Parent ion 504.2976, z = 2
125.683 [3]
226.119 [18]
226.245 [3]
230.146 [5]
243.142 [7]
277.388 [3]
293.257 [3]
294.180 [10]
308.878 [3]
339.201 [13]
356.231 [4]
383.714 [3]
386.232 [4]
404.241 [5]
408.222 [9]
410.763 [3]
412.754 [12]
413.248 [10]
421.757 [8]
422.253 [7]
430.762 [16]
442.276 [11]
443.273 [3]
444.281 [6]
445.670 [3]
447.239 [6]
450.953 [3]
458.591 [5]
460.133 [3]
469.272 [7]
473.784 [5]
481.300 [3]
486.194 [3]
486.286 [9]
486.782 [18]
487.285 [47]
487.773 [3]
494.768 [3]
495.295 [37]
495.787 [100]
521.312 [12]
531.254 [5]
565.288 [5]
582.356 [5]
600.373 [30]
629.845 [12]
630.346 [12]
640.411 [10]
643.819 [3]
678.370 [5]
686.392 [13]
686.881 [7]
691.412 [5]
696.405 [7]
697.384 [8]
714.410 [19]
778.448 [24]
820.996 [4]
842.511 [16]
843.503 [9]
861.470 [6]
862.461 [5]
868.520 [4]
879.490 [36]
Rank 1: KTSGIINKF (confidence 99%)
Modifications: none; Backbone bonds with an ion: 7 of 8; Order not shown by the fragments: G4-I5
Labelled peaks: 230.146 (b2); 243.142 (internal NK); 294.180 (y2); 408.222 (y3); 412.754 (b8-H2O++); 413.248 (b8-NH3++); 421.757 (b8++); 469.272 (b5-H2O); 487.285 (b5); 495.295 (parent-H2O++); 495.787 (parent-NH3++); 521.312 (y4); 582.356 (b6-H2O); 600.373 (b6); 691.412 (y6); 696.405 (b7-H2O); 697.384 (b7-NH3); 714.410 (b7); 778.448 (y7); 842.511 (b8); 861.470 (y8-H2O); 862.461 (y8-NH3); 879.490 (y8)

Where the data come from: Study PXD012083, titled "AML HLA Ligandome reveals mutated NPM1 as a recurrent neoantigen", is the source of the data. The analysed material came from Homo sapiens. Recorded for this sample: material: peripheral blood mononuclear cells; clinical group: acute myeloid leukemia; extract: HLA-bound peptides (immunoprecipitation). The peptides were not produced by a protease digestion step. Tandem mass spectra were obtained by CID.